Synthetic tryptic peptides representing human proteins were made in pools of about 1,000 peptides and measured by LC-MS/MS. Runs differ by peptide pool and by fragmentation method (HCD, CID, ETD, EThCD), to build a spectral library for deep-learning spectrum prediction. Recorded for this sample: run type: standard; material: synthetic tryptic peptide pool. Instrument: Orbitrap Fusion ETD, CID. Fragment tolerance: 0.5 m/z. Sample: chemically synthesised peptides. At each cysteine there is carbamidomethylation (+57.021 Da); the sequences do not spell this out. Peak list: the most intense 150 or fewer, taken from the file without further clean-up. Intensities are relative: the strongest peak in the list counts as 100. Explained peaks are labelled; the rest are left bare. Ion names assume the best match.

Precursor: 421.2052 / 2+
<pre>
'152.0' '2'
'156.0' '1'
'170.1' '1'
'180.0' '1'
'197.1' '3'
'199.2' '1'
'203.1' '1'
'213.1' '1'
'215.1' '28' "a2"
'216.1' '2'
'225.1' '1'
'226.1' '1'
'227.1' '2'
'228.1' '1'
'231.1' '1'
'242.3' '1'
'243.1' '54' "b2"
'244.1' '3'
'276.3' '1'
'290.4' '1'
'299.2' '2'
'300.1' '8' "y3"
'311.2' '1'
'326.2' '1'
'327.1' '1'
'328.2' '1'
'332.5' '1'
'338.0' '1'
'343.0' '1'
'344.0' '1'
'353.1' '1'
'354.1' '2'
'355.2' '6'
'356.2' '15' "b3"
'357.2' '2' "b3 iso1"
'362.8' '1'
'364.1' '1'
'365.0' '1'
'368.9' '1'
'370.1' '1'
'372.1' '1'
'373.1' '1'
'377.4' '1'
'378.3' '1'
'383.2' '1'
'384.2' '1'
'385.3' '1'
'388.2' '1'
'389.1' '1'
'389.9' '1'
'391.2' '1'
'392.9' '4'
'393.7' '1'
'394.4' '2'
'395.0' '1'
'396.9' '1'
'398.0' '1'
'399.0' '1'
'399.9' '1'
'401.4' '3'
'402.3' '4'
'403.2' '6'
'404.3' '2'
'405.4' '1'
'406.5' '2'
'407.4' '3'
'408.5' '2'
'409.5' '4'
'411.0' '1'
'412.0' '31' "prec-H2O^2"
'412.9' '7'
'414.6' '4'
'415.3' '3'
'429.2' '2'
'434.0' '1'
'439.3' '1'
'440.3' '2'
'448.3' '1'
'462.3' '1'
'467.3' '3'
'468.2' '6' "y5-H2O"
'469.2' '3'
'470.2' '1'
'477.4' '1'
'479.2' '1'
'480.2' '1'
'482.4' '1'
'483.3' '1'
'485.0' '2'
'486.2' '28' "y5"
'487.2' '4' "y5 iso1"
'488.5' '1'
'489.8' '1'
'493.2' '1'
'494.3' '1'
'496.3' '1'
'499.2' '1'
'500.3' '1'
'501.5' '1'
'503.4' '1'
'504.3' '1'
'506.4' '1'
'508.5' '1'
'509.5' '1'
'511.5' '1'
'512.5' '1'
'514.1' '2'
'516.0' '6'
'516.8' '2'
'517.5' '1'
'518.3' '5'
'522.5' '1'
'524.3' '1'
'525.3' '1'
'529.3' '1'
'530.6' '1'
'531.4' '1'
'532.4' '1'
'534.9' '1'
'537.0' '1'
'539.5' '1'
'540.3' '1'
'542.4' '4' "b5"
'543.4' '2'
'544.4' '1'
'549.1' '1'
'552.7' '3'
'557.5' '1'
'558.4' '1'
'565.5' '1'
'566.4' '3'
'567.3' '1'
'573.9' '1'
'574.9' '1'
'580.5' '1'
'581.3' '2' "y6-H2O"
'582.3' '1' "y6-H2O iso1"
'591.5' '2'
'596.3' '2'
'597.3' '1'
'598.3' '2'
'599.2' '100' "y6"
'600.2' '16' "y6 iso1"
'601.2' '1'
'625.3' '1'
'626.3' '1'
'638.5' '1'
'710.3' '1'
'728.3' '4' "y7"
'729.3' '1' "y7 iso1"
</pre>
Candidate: LELGESGH [secure, 99%]
Modifications: none
Molecular formula: C35H56N10O14
Theoretical neutral mass: 840.3977 Da
Precursor mass error: -2.3 ppm
Matched intensity: 61%
Backbone bonds with an ion: 4 of 7
Neutral mass: 840.396 Da
Cleavage: one end was not made by the enzyme
Stretches of unproven order: G4-E5, S6-H8